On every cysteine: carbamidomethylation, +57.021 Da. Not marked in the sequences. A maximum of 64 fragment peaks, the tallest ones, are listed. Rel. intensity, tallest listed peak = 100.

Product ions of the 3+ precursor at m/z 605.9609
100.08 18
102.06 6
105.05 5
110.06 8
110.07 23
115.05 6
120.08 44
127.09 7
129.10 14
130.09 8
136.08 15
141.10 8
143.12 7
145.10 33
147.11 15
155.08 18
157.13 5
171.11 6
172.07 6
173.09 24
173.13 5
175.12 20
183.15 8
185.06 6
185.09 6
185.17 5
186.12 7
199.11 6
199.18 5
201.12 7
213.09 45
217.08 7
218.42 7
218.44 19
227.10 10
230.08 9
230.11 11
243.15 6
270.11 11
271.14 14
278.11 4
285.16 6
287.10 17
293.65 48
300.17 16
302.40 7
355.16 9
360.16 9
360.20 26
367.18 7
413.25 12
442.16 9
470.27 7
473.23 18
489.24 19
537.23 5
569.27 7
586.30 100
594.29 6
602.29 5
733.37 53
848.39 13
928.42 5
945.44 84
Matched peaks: 175.12: y(1) +R | 360.20: y(3) +AN | 489.24: y(4) +E | 586.30: y(5) +P | 293.65: y(5)^2 | 733.37: y(6) +F | 367.18: y(6)^2 | 848.39: y(7) +D | 945.44: y(8) +P | 473.23: y(8)^2 | 594.29: y(9)^2 +K[+114.0429] | 173.09: b(2) +AT | 569.27: y(5)-NH3 | 928.42: y(8)-NH3 | 155.08: b(2)-H2O | 270.11: b(3)-H2O | 442.16: b(5)-NH3 | 145.10: a(2) | 143.12: int. GL-CO | 171.11: int. GL | 172.07: int. NG | 185.09: int. PD-CO | 199.11: int. PE-CO | 213.09: int. PD | 217.08: int. TD | 227.10: int. PE | 230.08: int. DN | 285.16: int. NGL | 287.10: int. DNG | 300.17: int. GK[+114.0429] | 360.16: int. PDF | 413.25: int. LGK[+114.0429] | 470.27: int. GLGK[+114.0429] | 602.29: int. K[+114.0429]PDF | 102.06: immonium E | 120.08: immonium F
Rank 1: ATDNGLGK[+114.0429]PDFPEANR
Certainty: high
Other candidates: none
Modifications: a diglycine remnant of ubiquitin on K8
Calculated monoisotopic mass: 1814.8547 Da
Error: +3.4 ppm
Matched intensity: 74%
Cleavages seen: 9 of 15
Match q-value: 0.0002
Protein match: Potassium voltage-gated channel subfamily A member 6 (KCNA6, P17658)
Protein's organism: Homo sapiens
Residues the ladder does not order: A1-T2, D3-G7, A14-N15

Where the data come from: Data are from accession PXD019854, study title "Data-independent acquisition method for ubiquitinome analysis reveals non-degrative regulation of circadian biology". Taxon: Homo sapiens. Peptides were generated by digestion with trypsin. Run on Q Exactive, fragmented with HCD.